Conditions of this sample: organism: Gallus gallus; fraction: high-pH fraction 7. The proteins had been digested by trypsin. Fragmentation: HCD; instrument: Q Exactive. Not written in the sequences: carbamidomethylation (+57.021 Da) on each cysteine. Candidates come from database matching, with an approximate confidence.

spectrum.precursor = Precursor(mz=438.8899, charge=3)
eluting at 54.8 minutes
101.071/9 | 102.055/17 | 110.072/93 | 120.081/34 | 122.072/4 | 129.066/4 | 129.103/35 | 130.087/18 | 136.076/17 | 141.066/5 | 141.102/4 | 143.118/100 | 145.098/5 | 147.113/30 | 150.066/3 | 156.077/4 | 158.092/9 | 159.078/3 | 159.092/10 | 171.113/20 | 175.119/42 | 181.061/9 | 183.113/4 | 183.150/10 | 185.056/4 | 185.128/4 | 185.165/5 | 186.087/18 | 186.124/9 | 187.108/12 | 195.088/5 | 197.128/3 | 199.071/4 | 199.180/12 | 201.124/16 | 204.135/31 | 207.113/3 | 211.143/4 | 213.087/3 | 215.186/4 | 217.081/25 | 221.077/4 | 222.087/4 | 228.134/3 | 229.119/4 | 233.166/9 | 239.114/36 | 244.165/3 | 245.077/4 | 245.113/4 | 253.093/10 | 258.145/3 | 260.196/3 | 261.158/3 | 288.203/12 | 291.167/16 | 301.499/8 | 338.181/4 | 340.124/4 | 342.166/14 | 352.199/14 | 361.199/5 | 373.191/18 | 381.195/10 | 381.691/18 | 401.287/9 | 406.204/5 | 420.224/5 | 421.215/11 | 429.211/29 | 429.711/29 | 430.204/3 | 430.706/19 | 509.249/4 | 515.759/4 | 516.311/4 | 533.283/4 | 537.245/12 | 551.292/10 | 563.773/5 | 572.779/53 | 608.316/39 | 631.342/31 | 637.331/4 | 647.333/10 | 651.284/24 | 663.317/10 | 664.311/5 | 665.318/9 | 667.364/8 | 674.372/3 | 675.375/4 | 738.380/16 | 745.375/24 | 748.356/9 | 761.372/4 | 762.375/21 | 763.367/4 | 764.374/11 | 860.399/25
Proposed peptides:
1. AVGGAVDHGTAFGR (secure)
Modifications: none | Elemental formula: C56H87N19O18 | Error: +0.2 ppm | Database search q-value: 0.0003 | Taxon: Gallus gallus
Ion assignments: 143.118 a2 | 110.072 Imm-H | 572.779 y12^2+ | 175.119 y1 | 608.316 y6 | 120.081 Imm-F | 860.399 y8 | 745.375 y7 | 171.113 b2 | 430.706 y8^2+ | 373.191 y7^2+ | 186.087 int(GGA) | 764.374 b9 | 551.292 y5 | 158.092 y1-17 | 563.773 y12-18^2+ | 361.199 y3-18 | 515.759 y10^2+ | 533.283 y5-18 | 338.181 b5-18 | 228.134 b3